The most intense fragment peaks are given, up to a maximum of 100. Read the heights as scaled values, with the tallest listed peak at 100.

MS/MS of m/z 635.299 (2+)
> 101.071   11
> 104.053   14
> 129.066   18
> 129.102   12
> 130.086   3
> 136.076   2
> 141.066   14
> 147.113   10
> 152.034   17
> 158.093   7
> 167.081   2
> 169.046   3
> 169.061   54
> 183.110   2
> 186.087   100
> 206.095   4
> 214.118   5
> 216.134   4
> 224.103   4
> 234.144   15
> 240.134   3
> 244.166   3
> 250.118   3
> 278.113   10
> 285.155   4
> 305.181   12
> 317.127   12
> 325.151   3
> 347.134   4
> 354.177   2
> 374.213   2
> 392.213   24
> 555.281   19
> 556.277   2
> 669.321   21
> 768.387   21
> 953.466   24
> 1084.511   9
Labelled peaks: 147.113 y1 +K, 234.144 y2 +S, 305.181 y3 +A, 392.213 y4 +S, 555.281 y5 +Y, 669.321 y6 +N, 768.387 y7 +V, 953.466 y9 +GQ, 1084.511 y10 +M, 186.087 b2 +GQ, 317.127 b3 +M, 129.102 y1-H2O, 130.086 y1-NH3, 216.134 y2-H2O, 169.061 b2-NH3, 158.093 a2, 214.118 VN internal, 250.118 NY-CO internal, 278.113 NY internal, 285.155 GQV internal, 101.071 Q immonium, 104.053 M immonium, 136.076 Y immonium
Sequence: GQMGQVNYSASK - 99%
Elemental formula: C52H84N16O19S; Theoretical neutral mass: 1268.5819 Da; Backbone bonds with an ion: 9 of 11; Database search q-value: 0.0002

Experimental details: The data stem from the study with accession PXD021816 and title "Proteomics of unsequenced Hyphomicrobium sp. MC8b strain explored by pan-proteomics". The specimen is from Hyphomicrobium sp. MC8b. Conditions of this sample: strain: MC8b; material: cells; medium: mineral minimal medium; time: exponential phase; genome: PRJEB40967. Digestion protease: trypsin. What were the spectra measured on? Q Exactive HF.